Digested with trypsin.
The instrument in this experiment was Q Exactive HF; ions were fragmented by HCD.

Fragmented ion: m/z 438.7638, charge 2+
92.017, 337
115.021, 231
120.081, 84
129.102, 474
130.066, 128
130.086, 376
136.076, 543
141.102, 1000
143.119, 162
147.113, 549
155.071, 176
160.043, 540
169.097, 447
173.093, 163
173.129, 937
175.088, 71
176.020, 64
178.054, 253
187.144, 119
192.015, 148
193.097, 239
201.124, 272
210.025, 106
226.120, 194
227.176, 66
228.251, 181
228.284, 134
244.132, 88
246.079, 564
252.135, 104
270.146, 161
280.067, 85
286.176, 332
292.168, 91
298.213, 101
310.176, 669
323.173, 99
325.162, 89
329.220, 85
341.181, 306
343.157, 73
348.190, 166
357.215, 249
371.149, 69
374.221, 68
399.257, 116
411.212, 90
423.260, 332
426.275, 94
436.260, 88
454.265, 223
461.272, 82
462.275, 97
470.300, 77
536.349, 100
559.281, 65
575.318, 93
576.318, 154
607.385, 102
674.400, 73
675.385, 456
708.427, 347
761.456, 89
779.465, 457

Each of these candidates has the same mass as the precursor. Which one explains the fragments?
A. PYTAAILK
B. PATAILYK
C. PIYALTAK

Option: B; peptide: PATAILYK. Matches among the b and y ions: 2 for A, 11 for B and 2 for C.

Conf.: 99%
Peak assignments:
129.102: y1-H2O
130.086: y1-NH3
136.076: imm(Y)
141.102: a2
147.113: y1
169.097: b2
173.093: int AT
227.176: int IL
252.135: b3-H2O
270.146: b3
286.176: int TAI
292.168: y2-H2O
298.213: int AIL
310.176: y2
323.173: b4-H2O
341.181: b4
357.215: int ATAI
399.257: int TAIL
423.260: y3
436.260: b5-H2O
454.265: b5
461.272: int AILY
536.349: y4
607.385: y5
708.427: y6
761.456: y7-H2O
779.465: y7